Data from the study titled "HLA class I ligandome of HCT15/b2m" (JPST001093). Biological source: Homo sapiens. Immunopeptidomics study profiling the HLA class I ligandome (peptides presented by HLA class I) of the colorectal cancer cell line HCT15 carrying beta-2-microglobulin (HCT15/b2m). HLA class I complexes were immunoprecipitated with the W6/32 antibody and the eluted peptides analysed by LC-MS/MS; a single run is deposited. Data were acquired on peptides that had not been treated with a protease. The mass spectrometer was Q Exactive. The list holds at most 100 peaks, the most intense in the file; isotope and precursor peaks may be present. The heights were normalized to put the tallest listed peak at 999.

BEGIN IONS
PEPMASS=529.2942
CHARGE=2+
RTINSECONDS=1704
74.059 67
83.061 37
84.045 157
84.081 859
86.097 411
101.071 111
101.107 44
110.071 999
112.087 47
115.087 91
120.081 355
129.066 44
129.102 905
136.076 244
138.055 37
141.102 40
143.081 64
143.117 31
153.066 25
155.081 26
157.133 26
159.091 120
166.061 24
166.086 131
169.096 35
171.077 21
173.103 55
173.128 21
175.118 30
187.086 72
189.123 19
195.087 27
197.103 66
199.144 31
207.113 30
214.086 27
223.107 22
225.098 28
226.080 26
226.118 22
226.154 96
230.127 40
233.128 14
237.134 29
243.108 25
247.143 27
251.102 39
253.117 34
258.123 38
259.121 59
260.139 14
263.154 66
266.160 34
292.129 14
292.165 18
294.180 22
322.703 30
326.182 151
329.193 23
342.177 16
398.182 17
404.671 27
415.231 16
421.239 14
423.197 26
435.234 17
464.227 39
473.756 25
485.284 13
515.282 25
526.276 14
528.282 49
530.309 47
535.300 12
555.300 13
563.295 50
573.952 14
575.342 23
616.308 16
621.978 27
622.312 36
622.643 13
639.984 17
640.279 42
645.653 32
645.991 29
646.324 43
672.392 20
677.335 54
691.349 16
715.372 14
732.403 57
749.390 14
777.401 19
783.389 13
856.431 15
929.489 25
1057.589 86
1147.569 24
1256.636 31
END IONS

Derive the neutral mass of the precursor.
1056.574 Da, from (m/z − 1.00728) × 2.

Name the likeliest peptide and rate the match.
KYQNVVHGL (confidence 0.95)

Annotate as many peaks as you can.
mz,ion
84.045,immonium Q-NH3
84.081,immonium K-NH3
86.097,immonium L/I
101.071,immonium Q
101.107,a1
110.071,immonium H
136.076,immonium Y
189.123,y2
259.121,b4-NH3^2
292.165,b2
326.182,y3
342.177,internal QNV
435.234,b7^2
616.308,b5-NH3
715.372,b6-NH3
732.403,b6
749.390,y7-NH3
929.489,y8